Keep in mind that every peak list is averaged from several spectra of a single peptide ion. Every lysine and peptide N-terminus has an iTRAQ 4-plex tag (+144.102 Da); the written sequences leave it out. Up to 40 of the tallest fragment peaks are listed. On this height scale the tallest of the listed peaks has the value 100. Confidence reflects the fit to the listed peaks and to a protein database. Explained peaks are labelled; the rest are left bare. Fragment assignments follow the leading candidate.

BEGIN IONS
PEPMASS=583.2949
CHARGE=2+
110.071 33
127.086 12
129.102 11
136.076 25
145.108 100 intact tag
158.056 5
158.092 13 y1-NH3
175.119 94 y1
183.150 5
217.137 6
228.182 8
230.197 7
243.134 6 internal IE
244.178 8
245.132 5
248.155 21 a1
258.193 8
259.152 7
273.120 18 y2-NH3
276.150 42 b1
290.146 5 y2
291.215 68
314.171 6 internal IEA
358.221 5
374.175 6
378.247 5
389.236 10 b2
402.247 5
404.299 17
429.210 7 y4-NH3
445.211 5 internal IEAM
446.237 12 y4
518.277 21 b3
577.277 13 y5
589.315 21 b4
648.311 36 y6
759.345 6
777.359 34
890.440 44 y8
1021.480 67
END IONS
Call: MIEAMGVDR
Estimated confidence: 99%
Modified residues: only the fixed ones | Formula: C45[13C]3H84N13[15N]O15S2 | Theoretical neutral mass: 1164.5753 Da | Explained intensity: 57% | Bond coverage: 7 of 8 | Stretches of unproven order: G6-V7

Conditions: The sample was obtained from Plasmodium falciparum. MS2 fragmentation method: HCD.